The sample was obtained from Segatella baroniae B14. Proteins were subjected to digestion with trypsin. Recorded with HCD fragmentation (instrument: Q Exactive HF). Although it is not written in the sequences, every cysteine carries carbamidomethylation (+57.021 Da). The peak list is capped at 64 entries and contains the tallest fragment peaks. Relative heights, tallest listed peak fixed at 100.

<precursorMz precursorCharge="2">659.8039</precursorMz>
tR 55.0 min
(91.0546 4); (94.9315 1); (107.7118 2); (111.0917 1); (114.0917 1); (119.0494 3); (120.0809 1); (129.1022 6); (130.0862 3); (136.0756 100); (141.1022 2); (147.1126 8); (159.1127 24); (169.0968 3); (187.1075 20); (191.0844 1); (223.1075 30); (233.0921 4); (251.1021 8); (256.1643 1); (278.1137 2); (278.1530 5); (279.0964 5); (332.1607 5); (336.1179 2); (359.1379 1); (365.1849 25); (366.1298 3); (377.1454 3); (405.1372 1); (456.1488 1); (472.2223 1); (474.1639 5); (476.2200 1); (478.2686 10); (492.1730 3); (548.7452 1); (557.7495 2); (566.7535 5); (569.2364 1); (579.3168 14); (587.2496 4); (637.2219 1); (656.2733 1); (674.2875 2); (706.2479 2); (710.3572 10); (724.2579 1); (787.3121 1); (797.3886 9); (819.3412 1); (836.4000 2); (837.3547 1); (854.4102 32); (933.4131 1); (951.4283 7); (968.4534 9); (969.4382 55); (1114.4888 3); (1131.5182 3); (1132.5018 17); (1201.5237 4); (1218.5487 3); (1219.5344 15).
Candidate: VSYN(+0.98)GSMTISMK
Probability correct: 99%
Modifications: deamidation on N4 | Molecular formula: C55H91N13O20S2 | Calculated mass: 1317.5945 Da | Explained intensity: 86% | Cleavages seen: 11 of 11 | From protein: Outer membrane protein (PBR_0332, D8DXY3) | Order not shown by the fragments: none
Annotation: y(1)-H2O 129.1022, y(1)-NH3 130.0862, imm. Y 136.0756, y(1) 147.1126, a(2) 159.1127, b(2)-H2O 169.0968, b(2) 187.1075, SY-CO internal 223.1075, SY-H2O internal 233.0921, SY internal 251.1021, y(2) 278.1530, YN(+0.98) internal 279.0964, b(3)-H2O 332.1607, YN(+0.98)G internal 336.1179, y(3) 365.1849, SYN(+0.98) internal 366.1298, GSMT internal 377.1454, y(9)-H2O^2+ 476.2200, y(4) 478.2686, y(10)-H2O^2+ 557.7495, y(10)^2+ 566.7535, y(5) 579.3168, y(6) 710.3572, y(7) 797.3886, y(8)-H2O 836.4000, y(8) 854.4102, y(9)-H2O 951.4283, y(9) 969.4382, y(10)-H2O 1114.4888, y(10) 1132.5018, y(11)-H2O 1201.5237, y(11) 1219.5344